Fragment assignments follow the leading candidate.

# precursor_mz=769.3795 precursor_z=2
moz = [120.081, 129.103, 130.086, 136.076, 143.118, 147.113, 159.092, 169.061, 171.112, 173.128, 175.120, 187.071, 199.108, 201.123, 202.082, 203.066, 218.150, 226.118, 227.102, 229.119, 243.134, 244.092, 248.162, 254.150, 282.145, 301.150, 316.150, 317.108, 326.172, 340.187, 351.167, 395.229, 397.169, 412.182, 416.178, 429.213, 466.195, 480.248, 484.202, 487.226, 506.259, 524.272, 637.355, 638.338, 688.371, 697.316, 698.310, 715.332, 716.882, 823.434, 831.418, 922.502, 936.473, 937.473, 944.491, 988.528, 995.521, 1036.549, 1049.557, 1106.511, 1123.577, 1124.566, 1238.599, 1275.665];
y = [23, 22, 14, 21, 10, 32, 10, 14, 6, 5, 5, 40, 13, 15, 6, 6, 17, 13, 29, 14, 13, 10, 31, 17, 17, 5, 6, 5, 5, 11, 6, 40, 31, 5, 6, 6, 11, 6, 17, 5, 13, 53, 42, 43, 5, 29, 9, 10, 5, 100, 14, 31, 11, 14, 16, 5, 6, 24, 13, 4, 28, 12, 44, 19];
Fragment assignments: y1 = 147.113 | y2 = 248.162 | y3 = 395.229 | y4 = 524.272 | y5 = 637.355 | y6 = 823.434 | y7 = 922.502 | y8 = 1036.549 | y9 = 1123.577 | y10 = 1238.599 | b2 = 187.071 | b7 = 715.332 | y1-H2O = 129.103 | y1-NH3 = 130.086 | y4-H2O = 506.259 | b2-H2O = 169.061 | b3-H2O = 282.145 | b4-H2O = 397.169 | b5-H2O = 484.202 | b7-H2O = 697.316 | int. GL-CO = 143.118 | int. GL = 171.112 | int. LD-CO = 201.123 | int. SN = 202.082 | int. DS = 203.066 | int. LD = 229.119 | int. IE = 243.134 | int. SNV = 301.150 | int. LDS = 316.150 | int. DSN = 317.108 | int. DSNV = 416.178 | int. WIE = 429.213 | imm(F) = 120.081 | imm(W) = 159.092
Best match: EGLDSNVWIEFTK (confidence 0.99)
Molecular formula: C70H104N16O23; Backbone bonds with an ion: 11 of 12; From protein: Kynurenine--oxoglutarate transaminase 3 (KYAT3, Q6YP21); Position in protein: 46-58; Organism: Homo sapiens; Neutral mass: 1536.744 Da; Residues whose order the peaks leave open: E1-G2

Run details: Sample organism: Homo sapiens. The sample: run type: fraction series; strain: Hep3B; material: cells; health: hepatocellular carcinoma; method: Q Exactive, data-dependent LC-MS/MS; fraction: fraction 6. Precursors were fragmented using HCD.